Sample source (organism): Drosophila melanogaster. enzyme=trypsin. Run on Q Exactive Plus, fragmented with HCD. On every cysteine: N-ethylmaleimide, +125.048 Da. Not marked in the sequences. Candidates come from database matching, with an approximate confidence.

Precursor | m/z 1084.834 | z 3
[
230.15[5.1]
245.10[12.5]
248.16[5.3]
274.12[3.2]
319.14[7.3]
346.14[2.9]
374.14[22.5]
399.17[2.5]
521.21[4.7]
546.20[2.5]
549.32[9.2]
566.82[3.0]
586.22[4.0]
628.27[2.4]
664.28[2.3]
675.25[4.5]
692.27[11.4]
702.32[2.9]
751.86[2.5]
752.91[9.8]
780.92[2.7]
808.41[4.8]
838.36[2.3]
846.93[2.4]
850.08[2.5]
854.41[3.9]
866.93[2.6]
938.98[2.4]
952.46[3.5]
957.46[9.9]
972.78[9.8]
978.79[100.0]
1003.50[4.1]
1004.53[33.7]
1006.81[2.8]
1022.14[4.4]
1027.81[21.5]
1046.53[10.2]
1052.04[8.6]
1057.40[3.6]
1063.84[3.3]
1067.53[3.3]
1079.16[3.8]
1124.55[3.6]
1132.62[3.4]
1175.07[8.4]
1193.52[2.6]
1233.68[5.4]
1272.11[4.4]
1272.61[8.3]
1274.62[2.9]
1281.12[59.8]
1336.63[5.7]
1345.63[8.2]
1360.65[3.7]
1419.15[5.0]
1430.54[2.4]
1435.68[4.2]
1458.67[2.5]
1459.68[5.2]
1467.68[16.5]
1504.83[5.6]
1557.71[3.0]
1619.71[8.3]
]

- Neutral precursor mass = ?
  (m/z − 1.00728) × 3 = 3251.480 Da.

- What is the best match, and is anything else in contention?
  GNFPM[+15.9949]EPDTNQEQEDGTLTKPVSGDTSLTK (99%)

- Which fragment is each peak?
  978.79 -> y27+++, 1281.12 -> y24++, 1004.53 -> y10, 374.14 -> internal-PM[+15.9949]E, 1027.81 -> y28+++, 1467.68 -> y27++, 245.10 -> internal-PM[+15.9949], 692.27 -> b6, 752.91 -> y15++, 549.32 -> y5, 1175.07 -> y22++, 1272.61 -> y24-NH3++, 1345.63 -> y25++, 319.14 -> b3, 1336.63 -> y25-H2O++, 1504.83 -> y15, 1233.68 -> y12, 248.16 -> y2, 230.15 -> y2-H2O, 1419.15 -> y26++, 808.41 -> y8, 521.21 -> internal-FPM[+15.9949]E, 675.25 -> b6-NH3, 1272.11 -> y24-H2O++, 1435.68 -> y27-CH4SO++, 1003.50 -> y19++, 586.22 -> internal-PM[+15.9949]EPD, 1079.16 -> prec-NH3+++, 1124.55 -> y21++, 1132.62 -> y11, 1067.53 -> y20++, 566.82 -> y11++, 399.17 -> b4-NH3, 546.20 -> b5-NH3, 1458.67 -> y27-H2O++, 938.98 -> y18++, 628.27 -> b6-CH4SO, 664.28 -> a6